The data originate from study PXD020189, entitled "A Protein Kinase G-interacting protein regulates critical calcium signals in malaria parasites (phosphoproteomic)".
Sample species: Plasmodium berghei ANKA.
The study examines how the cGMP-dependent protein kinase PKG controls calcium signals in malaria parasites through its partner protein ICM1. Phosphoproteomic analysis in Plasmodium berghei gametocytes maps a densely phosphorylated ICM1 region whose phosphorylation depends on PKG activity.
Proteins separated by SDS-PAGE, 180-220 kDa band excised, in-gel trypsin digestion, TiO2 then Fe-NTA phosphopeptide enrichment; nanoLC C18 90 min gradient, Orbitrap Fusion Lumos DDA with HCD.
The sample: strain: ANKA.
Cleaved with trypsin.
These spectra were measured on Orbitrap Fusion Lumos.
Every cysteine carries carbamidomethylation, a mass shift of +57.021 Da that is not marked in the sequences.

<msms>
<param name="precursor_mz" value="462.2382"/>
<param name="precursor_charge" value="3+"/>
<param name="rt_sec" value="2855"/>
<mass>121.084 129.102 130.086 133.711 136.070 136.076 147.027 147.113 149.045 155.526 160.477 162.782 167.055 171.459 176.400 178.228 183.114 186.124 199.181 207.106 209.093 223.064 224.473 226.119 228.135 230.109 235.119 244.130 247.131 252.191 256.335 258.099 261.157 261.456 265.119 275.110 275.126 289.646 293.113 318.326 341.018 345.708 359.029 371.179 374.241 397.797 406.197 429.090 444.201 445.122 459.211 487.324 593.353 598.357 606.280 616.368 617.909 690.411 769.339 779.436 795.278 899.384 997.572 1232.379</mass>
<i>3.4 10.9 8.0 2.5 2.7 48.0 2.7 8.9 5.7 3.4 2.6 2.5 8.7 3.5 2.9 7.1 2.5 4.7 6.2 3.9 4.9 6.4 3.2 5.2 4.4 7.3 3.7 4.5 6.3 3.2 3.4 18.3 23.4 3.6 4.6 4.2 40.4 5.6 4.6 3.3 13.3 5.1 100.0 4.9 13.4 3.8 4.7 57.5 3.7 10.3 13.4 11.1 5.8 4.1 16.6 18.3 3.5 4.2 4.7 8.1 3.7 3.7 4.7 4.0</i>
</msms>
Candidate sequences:
* HHPSFYELINK, confident, 99%
Molecular formula: C65H93N17O17; Matched intensity: 40%; Cleavages seen: 8 of 10; Source protein: RING-type E3 ubiquitin transferase (PBANKA_1448200, A0A509B183); Location: 1292-1302; Species: Plasmodium berghei; Neutral mass: 1383.693 Da; Order not shown by the fragments: P3-S4
Interpreted peaks:
147.113,y(1)
261.157,y(2)
374.241,y(3)
487.324,y(4)
616.368,y(5)
779.436,y(6)
275.126,b(2)
459.211,b(4)
230.109,b(4)++
606.280,b(5)
769.339,b(6)
129.102,y(1)-H2O
130.086,y(1)-NH3
244.130,y(2)-NH3
598.357,y(5)-H2O
247.131,a(2)
406.197,int. YEL
136.076,imm. Y